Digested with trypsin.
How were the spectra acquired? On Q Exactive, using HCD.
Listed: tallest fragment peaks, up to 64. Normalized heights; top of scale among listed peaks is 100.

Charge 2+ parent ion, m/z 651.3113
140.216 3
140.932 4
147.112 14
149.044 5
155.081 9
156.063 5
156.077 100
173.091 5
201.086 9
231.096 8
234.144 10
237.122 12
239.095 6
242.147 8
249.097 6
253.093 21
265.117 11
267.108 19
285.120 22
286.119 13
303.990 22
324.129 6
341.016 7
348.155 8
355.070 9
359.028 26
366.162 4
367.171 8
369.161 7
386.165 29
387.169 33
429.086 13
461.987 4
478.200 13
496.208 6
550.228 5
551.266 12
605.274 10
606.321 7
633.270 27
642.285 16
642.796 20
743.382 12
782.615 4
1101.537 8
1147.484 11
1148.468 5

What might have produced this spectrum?
  AETEQHC(+57.02)VSLK: 98%

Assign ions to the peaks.
642.796 (p-NH3++), 147.112 (y1+), 478.200 (b8++), 743.382 (y6+), 551.266 (y9++), 201.086 (b2+), 1101.537 (y9+), 606.321 (y5+), 173.091 (a2+)

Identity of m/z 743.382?
m/z 743.382 represents y6+, namely the last 6 residues (HCVSLK), charge 1+.

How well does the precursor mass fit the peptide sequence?
Error -0.1 ppm vs. calculated m/z 651.3114.

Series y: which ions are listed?
y1, y5, y6 and y9.

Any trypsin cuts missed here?
It has none.